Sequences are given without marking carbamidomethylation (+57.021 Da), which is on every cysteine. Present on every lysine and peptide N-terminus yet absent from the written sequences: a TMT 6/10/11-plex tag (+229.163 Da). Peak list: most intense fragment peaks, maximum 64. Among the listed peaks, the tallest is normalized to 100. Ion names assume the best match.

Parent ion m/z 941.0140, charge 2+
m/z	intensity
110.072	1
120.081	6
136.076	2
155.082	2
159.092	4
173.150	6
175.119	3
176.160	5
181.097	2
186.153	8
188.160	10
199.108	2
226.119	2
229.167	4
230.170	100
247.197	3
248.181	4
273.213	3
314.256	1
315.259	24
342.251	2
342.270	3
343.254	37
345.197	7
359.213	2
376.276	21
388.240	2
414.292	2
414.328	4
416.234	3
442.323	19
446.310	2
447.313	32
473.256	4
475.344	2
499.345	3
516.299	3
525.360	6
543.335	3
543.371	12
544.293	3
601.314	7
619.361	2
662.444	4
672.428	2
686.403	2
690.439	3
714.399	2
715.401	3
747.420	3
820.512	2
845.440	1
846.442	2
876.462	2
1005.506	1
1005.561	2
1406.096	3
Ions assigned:
y1: 376.276
y2: 447.313
y4: 619.361
y6: 747.420
y7: 876.462
y8: 1005.506
b1: 343.254
b2: 442.323
b3: 543.371
b4: 690.439
b6: 1005.561
b3-H2O: 525.360
b4-H2O: 672.428
a1: 315.259
a2: 414.328
a4: 662.444
immonium F: 120.081
immonium W: 159.092
tag ion: 230.170
Call: IVTFWEEGAGDAK - secure
PTMs: only the fixed ones | Calculated monoisotopic mass: 1880.0086 Da | Error: +2.6 ppm | Share of listed intensity explained: 70% | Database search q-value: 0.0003 | Protein: N-acetylneuraminic acid synthase (NEUB, R1BLY5) | Location: 160-172 | Taxon: Emiliania huxleyi | Observed mass: 1880.013 Da

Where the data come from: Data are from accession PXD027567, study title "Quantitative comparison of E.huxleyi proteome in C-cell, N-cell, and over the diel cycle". The sample comes from Emiliania huxleyi. Cells sonicated in SDS buffer, FASP/on-filter tryptic digest, TMT labelling, C18 desalting; nanoLC (EASY-nLC 1000, C18, 4 h gradient) on Q Exactive HF. Digestion: trypsin. Data were collected with HCD fragmentation on Q Exactive HF.